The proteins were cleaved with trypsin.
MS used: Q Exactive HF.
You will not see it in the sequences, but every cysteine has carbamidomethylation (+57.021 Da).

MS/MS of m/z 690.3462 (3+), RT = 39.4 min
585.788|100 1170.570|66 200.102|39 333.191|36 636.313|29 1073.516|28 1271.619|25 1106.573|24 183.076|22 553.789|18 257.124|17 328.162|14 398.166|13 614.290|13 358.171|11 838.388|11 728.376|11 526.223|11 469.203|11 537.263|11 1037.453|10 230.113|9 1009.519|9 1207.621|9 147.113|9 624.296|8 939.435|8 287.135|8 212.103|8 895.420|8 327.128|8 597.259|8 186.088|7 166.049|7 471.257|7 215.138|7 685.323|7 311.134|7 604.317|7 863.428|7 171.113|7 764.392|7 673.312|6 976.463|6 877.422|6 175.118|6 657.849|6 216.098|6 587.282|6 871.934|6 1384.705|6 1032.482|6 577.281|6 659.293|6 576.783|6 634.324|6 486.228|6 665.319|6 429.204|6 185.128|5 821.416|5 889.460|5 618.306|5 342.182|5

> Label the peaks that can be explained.
147.113: y1
333.191: y2
976.463: y8
1073.516: y9
537.263: y9²⁺
1170.570: y10
585.788: y10²⁺
1271.619: y11
636.313: y11²⁺
1384.705: y12
728.376: y13²⁺
200.102: b2
328.162: b3
429.204: b4
614.290: b6
685.323: b7
216.098: y3-NH3²⁺
342.182: y5-H2O²⁺
1009.519: y9-CH4SO
1106.573: y10-CH4SO
553.789: y10-CH4SO²⁺
576.783: y10-H2O²⁺
577.281: y10-NH3²⁺
1207.621: y11-CH4SO
604.317: y11-CH4SO²⁺
183.076: b2-NH3
311.134: b3-NH3
526.223: b5-NH3
597.259: b6-NH3
185.128: int. AI
186.088: int. NA
212.103: int. QT-H2O
215.138: int. IT
230.113: int. QT
257.124: int. QQ
287.135: int. TNA
358.171: int. QQT

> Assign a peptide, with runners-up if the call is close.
{"AQQTNAAITPPGM[Oxidation]ARPDWK": "99%"}